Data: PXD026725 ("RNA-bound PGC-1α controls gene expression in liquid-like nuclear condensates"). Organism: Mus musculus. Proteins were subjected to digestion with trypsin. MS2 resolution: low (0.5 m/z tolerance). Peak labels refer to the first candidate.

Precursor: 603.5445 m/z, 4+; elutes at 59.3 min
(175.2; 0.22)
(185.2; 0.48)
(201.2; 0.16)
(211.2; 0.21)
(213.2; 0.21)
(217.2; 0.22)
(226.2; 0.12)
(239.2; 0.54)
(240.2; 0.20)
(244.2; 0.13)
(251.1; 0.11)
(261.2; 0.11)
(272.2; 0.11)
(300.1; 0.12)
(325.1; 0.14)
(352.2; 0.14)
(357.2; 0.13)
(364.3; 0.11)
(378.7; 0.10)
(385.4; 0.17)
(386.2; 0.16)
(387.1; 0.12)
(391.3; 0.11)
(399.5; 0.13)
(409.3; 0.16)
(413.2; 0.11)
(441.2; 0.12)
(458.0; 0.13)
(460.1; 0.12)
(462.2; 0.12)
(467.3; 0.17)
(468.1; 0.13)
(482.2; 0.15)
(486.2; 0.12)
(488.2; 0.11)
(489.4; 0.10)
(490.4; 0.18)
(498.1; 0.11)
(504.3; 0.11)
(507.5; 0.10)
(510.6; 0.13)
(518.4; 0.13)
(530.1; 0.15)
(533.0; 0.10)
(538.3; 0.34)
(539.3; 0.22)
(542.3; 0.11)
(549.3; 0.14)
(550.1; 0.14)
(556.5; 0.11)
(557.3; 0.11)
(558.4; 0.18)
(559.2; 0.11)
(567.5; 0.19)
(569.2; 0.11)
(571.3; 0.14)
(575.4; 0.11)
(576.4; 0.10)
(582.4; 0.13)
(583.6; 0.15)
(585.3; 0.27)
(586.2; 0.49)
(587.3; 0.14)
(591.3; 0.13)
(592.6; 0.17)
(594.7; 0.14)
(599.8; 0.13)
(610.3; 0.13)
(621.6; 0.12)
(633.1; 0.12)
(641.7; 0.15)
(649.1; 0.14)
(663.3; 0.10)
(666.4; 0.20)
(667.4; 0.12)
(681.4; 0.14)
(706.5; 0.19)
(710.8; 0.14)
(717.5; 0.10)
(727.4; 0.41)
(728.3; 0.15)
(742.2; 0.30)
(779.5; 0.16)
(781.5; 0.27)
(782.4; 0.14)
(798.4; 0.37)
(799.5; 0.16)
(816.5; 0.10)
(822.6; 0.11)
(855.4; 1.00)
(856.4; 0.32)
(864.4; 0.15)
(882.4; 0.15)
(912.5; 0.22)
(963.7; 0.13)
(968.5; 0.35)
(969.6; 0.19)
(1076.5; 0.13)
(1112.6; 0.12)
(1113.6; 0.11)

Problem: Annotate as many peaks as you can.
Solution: {"175.2": "y1", "467.3": "y3", "538.3": "y4", "558.4": "b9(2+)", "592.6": "y10(2+)", "666.4": "y5", "706.5": "y12(2+)", "742.2": "y13(2+)", "781.5": "y6", "782.4": "y6 isotope", "798.4": "y14(2+) or b6-H2O", "816.5": "b6", "912.5": "y7", "1112.6": "y9"}

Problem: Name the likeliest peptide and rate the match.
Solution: EKEEYHLADLASLMDKAYER
P(correct): 99%
Other possibilities: none found

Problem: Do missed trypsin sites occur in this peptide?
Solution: 2 (after K2 and K16).